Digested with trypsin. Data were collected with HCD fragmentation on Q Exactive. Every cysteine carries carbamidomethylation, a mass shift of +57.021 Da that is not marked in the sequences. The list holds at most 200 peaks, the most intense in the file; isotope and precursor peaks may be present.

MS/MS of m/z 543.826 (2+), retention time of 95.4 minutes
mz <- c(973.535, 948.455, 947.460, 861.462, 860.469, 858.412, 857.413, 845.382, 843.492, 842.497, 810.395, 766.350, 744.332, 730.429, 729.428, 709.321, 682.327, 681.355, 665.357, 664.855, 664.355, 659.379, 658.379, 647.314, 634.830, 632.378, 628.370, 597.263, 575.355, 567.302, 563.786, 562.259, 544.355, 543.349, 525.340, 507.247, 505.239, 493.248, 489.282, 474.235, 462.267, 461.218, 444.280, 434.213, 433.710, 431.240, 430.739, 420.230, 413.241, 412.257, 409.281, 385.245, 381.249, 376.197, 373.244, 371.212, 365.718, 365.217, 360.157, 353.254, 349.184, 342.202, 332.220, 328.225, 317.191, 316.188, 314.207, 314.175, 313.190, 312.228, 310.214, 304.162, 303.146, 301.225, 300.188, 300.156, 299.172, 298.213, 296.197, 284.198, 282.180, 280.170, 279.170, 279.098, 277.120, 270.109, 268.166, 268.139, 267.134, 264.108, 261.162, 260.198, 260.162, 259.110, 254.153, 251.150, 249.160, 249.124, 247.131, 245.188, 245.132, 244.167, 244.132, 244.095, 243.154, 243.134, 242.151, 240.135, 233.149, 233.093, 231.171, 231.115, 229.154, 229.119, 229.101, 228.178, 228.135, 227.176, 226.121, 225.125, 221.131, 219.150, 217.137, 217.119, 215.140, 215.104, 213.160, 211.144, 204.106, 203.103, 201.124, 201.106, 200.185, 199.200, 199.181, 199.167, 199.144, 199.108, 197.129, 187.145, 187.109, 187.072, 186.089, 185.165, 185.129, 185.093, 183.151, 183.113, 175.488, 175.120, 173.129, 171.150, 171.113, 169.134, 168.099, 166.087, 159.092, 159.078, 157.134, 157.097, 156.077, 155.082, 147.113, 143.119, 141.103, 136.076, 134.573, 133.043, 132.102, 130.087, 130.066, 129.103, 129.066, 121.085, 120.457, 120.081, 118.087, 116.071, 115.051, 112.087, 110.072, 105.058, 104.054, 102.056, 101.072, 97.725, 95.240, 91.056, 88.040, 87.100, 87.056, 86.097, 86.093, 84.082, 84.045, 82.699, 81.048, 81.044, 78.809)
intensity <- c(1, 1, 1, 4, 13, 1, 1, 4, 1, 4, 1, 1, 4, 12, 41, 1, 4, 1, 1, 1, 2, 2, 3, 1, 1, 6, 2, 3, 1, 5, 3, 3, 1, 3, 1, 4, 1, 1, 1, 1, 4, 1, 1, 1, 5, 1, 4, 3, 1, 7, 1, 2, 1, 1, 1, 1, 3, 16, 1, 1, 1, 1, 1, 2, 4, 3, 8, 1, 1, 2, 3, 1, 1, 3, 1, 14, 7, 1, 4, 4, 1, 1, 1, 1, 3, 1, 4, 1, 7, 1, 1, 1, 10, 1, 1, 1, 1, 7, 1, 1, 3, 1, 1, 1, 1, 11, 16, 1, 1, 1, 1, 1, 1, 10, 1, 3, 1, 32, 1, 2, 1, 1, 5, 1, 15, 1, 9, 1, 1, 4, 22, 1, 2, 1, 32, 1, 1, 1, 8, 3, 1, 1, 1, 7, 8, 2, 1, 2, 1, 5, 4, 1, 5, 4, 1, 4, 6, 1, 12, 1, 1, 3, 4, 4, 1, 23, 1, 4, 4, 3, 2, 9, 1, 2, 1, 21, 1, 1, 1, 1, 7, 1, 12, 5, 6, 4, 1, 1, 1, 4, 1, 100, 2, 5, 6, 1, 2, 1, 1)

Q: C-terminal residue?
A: R, that is, arginine.

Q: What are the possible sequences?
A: LIMPGLISSR
Confidence: confident

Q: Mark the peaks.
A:
- 86.097: immonium L/I
- 87.100: immonium L/I 13C
- 104.054: immonium M
- 105.058: immonium M 13C
- 112.087: immonium R-NH3
- 175.120: y1
- 199.181: a2
- 200.185: a2 13C
- 227.176: b2
- 228.178: b2 13C
- 268.166: int. PGL
- 284.198: int. GLI
- 296.197: int. LIS-H2O
- 314.207: int. LIS
- 349.184: y3
- 365.217: y7++
- 365.718: y7++ 13C
- 381.249: int. PGLI
- 430.739: y8++
- 431.240: y8++ 13C
- 462.267: y4
- 575.355: y5
- 632.378: y6
- 729.428: y7
- 730.429: y7 13C
- 860.469: y8

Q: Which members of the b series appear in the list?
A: b2.